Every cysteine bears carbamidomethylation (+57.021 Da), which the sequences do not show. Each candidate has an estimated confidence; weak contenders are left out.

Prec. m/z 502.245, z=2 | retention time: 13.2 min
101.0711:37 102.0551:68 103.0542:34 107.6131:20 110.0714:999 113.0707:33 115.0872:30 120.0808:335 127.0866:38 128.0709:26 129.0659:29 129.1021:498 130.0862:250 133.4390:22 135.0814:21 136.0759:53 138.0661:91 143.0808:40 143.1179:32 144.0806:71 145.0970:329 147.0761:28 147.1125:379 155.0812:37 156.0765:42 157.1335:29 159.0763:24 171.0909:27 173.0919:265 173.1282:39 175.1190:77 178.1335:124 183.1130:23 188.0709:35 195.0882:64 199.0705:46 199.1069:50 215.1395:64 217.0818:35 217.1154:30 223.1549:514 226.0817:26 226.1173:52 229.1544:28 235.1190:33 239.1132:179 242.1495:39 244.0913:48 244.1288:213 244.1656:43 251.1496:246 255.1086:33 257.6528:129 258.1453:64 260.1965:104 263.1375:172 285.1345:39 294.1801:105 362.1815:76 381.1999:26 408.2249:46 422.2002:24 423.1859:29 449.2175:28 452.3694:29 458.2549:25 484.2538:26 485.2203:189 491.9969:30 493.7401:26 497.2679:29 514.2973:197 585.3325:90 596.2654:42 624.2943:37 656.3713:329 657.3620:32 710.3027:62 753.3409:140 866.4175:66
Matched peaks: 102.0551 immonium E, 110.0714 immonium H, 120.0808 immonium F, 129.1021 y1-H2O, 130.0862 y1-NH3, 147.1125 y1, 223.1549 a2, 251.1496 b2, 294.1801 y2, 362.1815 b3-H2O, 493.7401 precursor-NH3²⁺, 624.2943 y5, 710.3027 b6, 753.3409 y6, 866.4175 y7
Candidates, best first:
1) HLENSEFK: 95%
Modifications: none | Chemical formula: C44H66N12O15 | Explained intensity: 47% | Backbone bonds with an ion: 5 of 7 | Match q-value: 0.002 | Protein match: U4/U6-U5 snRNP complex subunit (DASC09_007090, A0AAV5QF73) | Protein positions: 108-115

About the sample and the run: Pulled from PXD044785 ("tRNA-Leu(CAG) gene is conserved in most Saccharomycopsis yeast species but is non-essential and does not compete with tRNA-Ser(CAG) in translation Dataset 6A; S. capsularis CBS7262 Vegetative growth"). The specimen is from Saccharomycopsis capsularis. The sample: strain: CBS7262; material: cells; time: vegetative growth, 3 days; medium: YPD agar. Proteins were digested with trypsin. Instrument and fragmentation method: Q Exactive, HCD.